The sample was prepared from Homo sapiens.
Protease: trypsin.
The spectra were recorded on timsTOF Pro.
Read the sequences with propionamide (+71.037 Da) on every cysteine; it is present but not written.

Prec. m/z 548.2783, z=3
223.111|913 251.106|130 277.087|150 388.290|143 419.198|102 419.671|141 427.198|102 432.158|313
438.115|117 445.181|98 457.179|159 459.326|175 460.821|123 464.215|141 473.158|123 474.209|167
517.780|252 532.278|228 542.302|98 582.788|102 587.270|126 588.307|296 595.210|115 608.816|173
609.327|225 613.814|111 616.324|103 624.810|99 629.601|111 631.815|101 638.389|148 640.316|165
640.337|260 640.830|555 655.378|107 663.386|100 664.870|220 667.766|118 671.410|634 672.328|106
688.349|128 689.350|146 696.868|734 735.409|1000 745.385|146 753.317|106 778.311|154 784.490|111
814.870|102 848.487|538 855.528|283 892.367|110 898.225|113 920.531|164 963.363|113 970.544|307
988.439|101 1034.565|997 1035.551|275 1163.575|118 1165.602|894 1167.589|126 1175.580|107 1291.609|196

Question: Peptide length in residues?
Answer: Residues: 14.

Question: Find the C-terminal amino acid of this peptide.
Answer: Lysine [K].

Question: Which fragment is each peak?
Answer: y3 (388.290), y4 (459.326), y6 (735.409), y7 (848.487), y9 (1034.565), y9^2+ (517.780), y10 (1165.602), y11^2+ (640.316), y12^2+ (696.868), b2 (251.106), y6-CH4SO (671.410), y7-CH4SO (784.490), y8-CH4SO (855.528), y11-NH3^2+ (631.815), y12-CH4SO^2+ (664.870), y12-NH3^2+ (688.349), b7-NH3 (778.311), a2 (223.111), internal-M[Oxidation]E (277.087), internal-NMDA (432.158)

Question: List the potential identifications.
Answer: SYLNMDAIM[Oxidation]EAIKK
Confidence: very strong, 99%